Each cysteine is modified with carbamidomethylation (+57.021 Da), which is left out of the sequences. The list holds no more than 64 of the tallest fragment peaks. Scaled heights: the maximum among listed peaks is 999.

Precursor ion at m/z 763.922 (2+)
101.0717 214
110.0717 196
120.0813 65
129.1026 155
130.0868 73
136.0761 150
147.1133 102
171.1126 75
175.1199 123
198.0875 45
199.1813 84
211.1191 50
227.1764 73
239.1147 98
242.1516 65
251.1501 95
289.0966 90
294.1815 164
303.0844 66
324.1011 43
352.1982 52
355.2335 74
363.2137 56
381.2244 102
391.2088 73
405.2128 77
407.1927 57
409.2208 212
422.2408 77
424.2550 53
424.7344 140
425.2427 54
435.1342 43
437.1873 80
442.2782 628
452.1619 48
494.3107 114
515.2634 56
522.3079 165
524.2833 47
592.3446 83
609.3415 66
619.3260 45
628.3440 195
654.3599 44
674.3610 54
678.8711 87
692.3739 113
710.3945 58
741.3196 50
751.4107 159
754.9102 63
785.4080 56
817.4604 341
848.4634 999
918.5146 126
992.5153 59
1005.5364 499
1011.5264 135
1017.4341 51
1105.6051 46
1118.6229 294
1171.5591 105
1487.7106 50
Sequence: VATHLSTPQGLQFK 0.99
Monoisotopic mass: 1525.8253 Da
Matched intensity: 54%
Cleavages seen: 11 of 13
Source protein: Tenascin-R (TNR, Q92752)
Location: 411-424
Fragment assignments:
101.0717 214 immonium Q
110.0717 196 immonium H
120.0813 65 immonium F
129.1026 155 y1-H2O
130.0868 73 y1-NH3
136.0761 150 unknown
147.1133 102 y1
171.1126 75 b2
175.1199 123 unknown
198.0875 45 unknown
199.1813 84 unknown
211.1191 50 int TH-CO
227.1764 73 unknown
239.1147 98 int TH
242.1516 65 int LQ
251.1501 95 int HL
289.0966 90 unknown
294.1815 164 y2
303.0844 66 unknown
324.1011 43 unknown
352.1982 52 int THL
355.2335 74 unknown
363.2137 56 unknown
381.2244 102 a4
391.2088 73 b4-H2O
405.2128 77 y3-NH3
407.1927 57 unknown
409.2208 212 b4
422.2408 77 y3
424.2550 53 unknown
424.7344 140 unknown
425.2427 54 unknown
435.1342 43 unknown
437.1873 80 unknown
442.2782 628 unknown
452.1619 48 unknown
494.3107 114 a5
515.2634 56 unknown
522.3079 165 b5
524.2833 47 int PQGLQ
592.3446 83 y5
609.3415 66 b6
619.3260 45 unknown
628.3440 195 y11(2+)
654.3599 44 unknown
674.3610 54 unknown
678.8711 87 y12(2+)
692.3739 113 b7-H2O
710.3945 58 b7
741.3196 50 unknown
751.4107 159 unknown
754.9102 63 parent-H2O(2+)
785.4080 56 unknown
817.4604 341 y7
848.4634 999 unknown
918.5146 126 y8
992.5153 59 b10
1005.5364 499 y9
1011.5264 135 unknown
1017.4341 51 unknown
1105.6051 46 b11
1118.6229 294 y10
1171.5591 105 unknown
1487.7106 50 unknown
Likely co-fragmented peptide: LLQCYPPPDPAVR, 2+, precursor 763.40. Ions: y1 175.1199, b2 227.1764, b3 355.2335, y4 442.2782, b4 515.2634, y6 654.3599, y7 751.4107, y8 848.4634, y9 1011.5264, y10 1171.5591

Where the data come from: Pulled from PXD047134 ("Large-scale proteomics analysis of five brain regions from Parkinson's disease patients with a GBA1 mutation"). The sample was sourced from Homo sapiens. The sample: material: brain tissue; clinical group: idiopathic Parkinson's disease. The digesting enzyme was trypsin. Precursors were fragmented using HCD; instrument: Q Exactive HF.